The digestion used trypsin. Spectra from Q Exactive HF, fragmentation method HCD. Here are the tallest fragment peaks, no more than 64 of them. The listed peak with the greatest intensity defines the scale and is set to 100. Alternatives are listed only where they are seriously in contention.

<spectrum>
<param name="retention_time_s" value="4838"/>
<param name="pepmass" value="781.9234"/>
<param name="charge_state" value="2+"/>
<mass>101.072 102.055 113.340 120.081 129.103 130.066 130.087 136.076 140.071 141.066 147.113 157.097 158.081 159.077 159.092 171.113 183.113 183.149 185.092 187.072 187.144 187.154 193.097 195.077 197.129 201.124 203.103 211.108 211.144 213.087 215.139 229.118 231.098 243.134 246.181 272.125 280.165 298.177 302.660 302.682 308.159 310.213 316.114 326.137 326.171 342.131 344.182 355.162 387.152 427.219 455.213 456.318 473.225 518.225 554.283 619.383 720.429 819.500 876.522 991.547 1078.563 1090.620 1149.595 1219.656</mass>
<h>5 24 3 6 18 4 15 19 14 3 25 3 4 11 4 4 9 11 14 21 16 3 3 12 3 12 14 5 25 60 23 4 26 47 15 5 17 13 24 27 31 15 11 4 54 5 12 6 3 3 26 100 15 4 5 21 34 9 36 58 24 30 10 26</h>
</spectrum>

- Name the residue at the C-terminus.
  K, lysine.

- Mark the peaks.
  y1 +K	147.113
y2 +V	246.181
y4 +PL	456.318
y5 +Y	619.383
y6 +T	720.429
y7 +V	819.500
y8 +G	876.522
y9 +D	991.547
y10 +V	1090.620
y11 +E	1219.656
b2 +ET	231.098
b3 +I	344.182
b4 +E	473.225
y1-H2O	129.103
y1-NH3	130.087
b2-H2O	213.087
b3-H2O	326.171
b4-H2O	455.213
b5-H2O	554.283
a1	102.055
a2	203.103
int. GV	157.097
int. VT-H2O	183.113
int. PL-CO	183.149
int. TI-CO	187.144
int. TI-H2O	197.129
int. VT	201.124
int. EV-H2O	211.108
int. PL	211.144
int. TI	215.139
int. EV	229.118
int. IE	243.134
int. VDG	272.125
int. PLV	310.213
Imm-Y	136.076

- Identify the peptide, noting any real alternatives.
  1. ETIEVDGVTYPLVK [confident, 99%]

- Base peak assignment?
  The ion y4 accounts for m/z 456.318: the last 4 residues (PLVK), charge 1+.

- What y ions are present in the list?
  y1, y2, y4, y5, y6, y7, y8, y9, y10 and y11.